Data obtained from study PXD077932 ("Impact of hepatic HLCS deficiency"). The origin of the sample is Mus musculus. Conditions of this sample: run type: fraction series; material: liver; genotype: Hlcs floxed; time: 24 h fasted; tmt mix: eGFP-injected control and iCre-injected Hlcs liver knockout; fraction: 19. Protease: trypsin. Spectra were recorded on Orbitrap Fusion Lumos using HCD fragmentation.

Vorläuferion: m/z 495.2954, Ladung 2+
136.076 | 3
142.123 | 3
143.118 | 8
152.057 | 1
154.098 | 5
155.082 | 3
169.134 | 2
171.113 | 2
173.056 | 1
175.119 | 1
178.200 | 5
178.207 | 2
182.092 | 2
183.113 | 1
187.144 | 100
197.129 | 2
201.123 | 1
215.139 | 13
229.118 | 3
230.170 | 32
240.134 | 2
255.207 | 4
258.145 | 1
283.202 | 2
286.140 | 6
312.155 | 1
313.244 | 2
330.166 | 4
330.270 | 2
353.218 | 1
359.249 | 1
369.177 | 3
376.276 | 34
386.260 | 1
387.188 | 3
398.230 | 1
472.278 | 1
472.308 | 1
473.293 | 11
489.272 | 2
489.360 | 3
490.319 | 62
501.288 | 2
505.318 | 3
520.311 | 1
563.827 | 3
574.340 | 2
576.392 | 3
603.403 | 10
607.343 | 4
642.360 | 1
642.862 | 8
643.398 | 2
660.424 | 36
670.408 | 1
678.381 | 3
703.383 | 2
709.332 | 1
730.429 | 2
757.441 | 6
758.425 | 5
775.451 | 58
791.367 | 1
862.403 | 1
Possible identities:
1. TLDGLNK(tmt) (98%)
PTMs: a TMT 6/10/11-plex tag on K7; Molecular formula: C40[13C]4H77N10[15N]O14; Theoretical neutral mass: 988.5756 Da; Mass error: +0.7 ppm; Bond coverage: 5 of 6; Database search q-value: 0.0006; Observed mass: 988.576 Da
Peak labels: 187.144 -> a2, 490.319 -> y2, 775.451 -> y5, 660.424 -> y4, 376.276 -> y1, 230.170 -> tag ion, 215.139 -> b2, 473.293 -> y2-NH3, 603.403 -> y3, 143.118 -> int GL-CO, 286.140 -> int LDG, 757.441 -> y5-H2O, 758.425 -> y5-NH3, 330.166 -> b3, 229.118 -> int LD, 369.177 -> b4-H2O, 387.188 -> b4, 643.398 -> y4-NH3, 197.129 -> b2-H2O, 171.113 -> int GL, 312.155 -> b3-H2O, 173.056 -> int DG, 472.308 -> y2-H2O, 359.249 -> y1-NH3, 201.123 -> int LD-CO